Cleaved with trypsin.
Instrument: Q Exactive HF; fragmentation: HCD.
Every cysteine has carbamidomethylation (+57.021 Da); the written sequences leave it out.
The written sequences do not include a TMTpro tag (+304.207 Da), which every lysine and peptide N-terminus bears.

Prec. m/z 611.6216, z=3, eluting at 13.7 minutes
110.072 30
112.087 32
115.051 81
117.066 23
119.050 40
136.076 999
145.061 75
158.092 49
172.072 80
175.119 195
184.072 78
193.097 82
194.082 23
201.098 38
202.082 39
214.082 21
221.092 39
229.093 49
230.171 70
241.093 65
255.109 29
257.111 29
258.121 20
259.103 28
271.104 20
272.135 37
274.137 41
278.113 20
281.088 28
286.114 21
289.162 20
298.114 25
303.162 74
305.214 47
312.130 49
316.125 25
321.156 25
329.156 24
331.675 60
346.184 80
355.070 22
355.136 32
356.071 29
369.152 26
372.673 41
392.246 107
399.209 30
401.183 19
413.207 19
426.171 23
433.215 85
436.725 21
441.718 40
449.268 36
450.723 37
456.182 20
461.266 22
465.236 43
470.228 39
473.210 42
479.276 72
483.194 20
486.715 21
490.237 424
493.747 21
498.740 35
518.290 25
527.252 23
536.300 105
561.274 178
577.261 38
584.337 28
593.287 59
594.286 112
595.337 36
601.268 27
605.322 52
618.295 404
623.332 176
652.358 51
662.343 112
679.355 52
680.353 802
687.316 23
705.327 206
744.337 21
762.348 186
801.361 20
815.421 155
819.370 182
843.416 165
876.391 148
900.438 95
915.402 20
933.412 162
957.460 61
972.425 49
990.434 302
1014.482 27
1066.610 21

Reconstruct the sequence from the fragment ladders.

The precursor at m/z 611.6216 with charge 3+ has a neutral mass of 1831.843 Da.

Reading from the C-terminal end, the y series starts at water plus a proton (19.018):
y1 175.119: +156.101 = R
y2 289.162: +114.043 = N
y3 346.184: +57.022 = G
y4 433.215: +87.031 = S
y5 490.237: +57.022 = G
y6 561.274: +71.037 = A
y7 618.295: +57.021 = G
y8 705.327: +87.032 = S
y9 762.348: +57.021 = G
y10 819.370: +57.022 = G
y11 876.391: +57.021 = G
y12 933.412: +57.021 = G
y13 990.434: +57.022 = G
Final y -> MH+: 842.42 = residues left unassigned

b ions, from the N-terminus, starting at a proton (1.007):
b1 392.246: +391.239 = S with the terminal +304.21
b2 479.276: +87.030 = S
b3 536.300: +57.024 = G
b4 623.332: +87.032 = S
b5 680.353: +57.021 = G
b6 843.416: +163.063 = Y
b7 900.438: +57.022 = G
b8 957.460: +57.022 = G
b9 1014.482: +57.022 = G

Spectrum assigned to SSGSGYGGGGGSGAGSGNR (calc. 1831.837 Da).

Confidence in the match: near certain, 99%
Peak identities: 175.119 y1, 289.162 y2, 346.184 y3, 433.215 y4, 490.237 y5, 561.274 y6, 618.295 y7, 705.327 y8, 762.348 y9, 819.370 y10, 876.391 y11, 933.412 y12, 990.434 y13, 392.246 b1, 479.276 b2, 536.300 b3, 623.332 b4, 680.353 b5, 843.416 b6, 900.438 b7, 957.460 b8, 1014.482 b9, 158.092 y1-NH3, 272.135 y2-NH3, 329.156 y3-NH3, 473.210 y5-NH3, 601.268 y7-NH3, 687.316 y8-H2O, 744.337 y9-H2O, 372.673 y9-H2O^2, 801.361 y10-H2O, 401.183 y10-H2O^2, 915.402 y12-H2O, 972.425 y13-H2O, 486.715 y13-H2O^2, 461.266 b2-H2O, 518.290 b3-H2O, 605.322 b4-H2O, 662.343 b5-H2O, 595.337 a4, 652.358 a5, 815.421 a6, 115.051 internal GG, 117.066 internal SG-CO, 145.061 internal SG, 172.072 internal GN, 184.072 internal GSG-H2O, 193.097 internal GY-CO, 202.082 internal GSG, 221.092 internal GY, 229.093 internal GGGG, 241.093 internal SGN-H2O, 259.103 internal SGN, 278.113 internal GYG, 316.125 internal GSGN, 112.087 Imm-R-NH3, 136.076 Imm-Y, 305.214 tag ion